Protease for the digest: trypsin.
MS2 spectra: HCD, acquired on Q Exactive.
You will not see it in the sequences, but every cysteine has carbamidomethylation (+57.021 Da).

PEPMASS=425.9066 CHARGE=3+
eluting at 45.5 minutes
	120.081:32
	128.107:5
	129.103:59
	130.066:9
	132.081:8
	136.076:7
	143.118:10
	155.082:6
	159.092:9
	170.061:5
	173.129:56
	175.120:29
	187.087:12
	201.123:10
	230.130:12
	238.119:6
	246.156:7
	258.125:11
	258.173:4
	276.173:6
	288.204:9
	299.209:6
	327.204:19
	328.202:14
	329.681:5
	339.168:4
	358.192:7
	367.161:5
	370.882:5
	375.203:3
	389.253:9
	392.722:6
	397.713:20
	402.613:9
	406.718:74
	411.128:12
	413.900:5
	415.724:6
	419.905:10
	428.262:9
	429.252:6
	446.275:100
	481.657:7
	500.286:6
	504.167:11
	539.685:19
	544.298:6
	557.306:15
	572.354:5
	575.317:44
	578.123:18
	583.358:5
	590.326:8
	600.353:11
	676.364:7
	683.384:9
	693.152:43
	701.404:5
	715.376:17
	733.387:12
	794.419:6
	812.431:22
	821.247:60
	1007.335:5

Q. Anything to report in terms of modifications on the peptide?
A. No reportable modification.

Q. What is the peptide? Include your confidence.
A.
1) FKGLPGTEGTLR (0.99)

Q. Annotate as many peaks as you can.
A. imm F = 120.081, internal PG = 155.082, y1 = 175.120, b2 = 276.173, y2 = 288.204, internal KGL = 299.209, y6-H2O 2+ = 329.681, y7-H2O 2+ = 358.192, y3 = 389.253, b8-H2O 2+ = 406.718, b8 2+ = 415.724, prec-H2O 3+ = 419.905, b4-H2O = 428.262, b4-NH3 = 429.252, b4 = 446.275, y5-H2O = 557.306, a6 = 572.354, y5 = 575.317, b6 = 600.353, y6 = 676.364, b7-H2O = 683.384, b7 = 701.404, y7-H2O = 715.376, y7 = 733.387, b8-H2O = 812.431